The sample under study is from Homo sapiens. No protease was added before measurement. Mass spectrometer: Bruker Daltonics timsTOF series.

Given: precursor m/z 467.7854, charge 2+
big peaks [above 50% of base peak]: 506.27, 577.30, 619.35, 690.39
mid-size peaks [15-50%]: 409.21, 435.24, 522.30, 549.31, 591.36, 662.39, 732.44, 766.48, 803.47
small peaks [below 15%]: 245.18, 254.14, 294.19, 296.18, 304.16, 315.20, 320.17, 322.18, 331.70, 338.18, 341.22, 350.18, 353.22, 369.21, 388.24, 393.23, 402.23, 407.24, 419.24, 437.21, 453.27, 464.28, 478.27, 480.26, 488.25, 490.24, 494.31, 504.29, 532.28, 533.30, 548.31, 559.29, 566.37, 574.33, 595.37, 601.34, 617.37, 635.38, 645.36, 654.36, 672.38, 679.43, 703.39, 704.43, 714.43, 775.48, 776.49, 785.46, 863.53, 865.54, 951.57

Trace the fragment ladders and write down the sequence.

Precursor record: m/z 467.7854 | charge 2+ | neutral mass 933.556 Da.

The y-ion series, read from the C-terminus, with a start of 19.018 (water plus a proton):
y2 245.18: +226.16 = perhaps L/I + L/I
y ion 566.37: +321.19 = residues not identified by this step
y ion 766.48: +200.11 = a gap (could be L/I + S, or T + V, in either order)
y ion 863.53: +97.05 = P
Difference between MH+ and the last y ion: 71.03 = A

Beginning at a proton (1.007), read the b ions from the N-terminus:
b ion 369.21: +368.20 = residues not identified by this step
b ion 506.27: +137.06 = H
b ion 577.30: +71.03 = A
b ion 690.39: +113.09 = L/I
b ion 803.47: +113.08 = L/I
Subtracting water and the last b ion from MH+: 113.08 = L/I

From these steps alone: AP(200.11 Da)HALLL. L = Leu or Ile.

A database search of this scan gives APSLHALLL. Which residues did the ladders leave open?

SL accounts for the 200.11 gap (calc. 200.116).
Its calculated mass is 933.565 Da, and the precursor gives 933.556.

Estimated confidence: 99%
Labelled peaks: 245.18: y2+, 320.17: SLH-H2O internal, 322.18: LHA internal, 338.18: SLH internal, 341.22: a4+, 369.21: b4+, 393.23: b8-H2O++, 402.23: b8++, 409.21: SLHA internal, 478.27: a5+, 488.25: b5-H2O+, 506.27: b5+, 549.31: a6+, 559.29: b6-H2O+, 566.37: y5+, 577.30: b6+, 619.35: PSLHAL internal, 662.39: a7+, 672.38: b7-H2O+, 679.43: y6+, 690.39: b7+, 766.48: y7+, 775.48: a8+, 785.46: b8-H2O+, 803.47: b8+, 863.53: y8+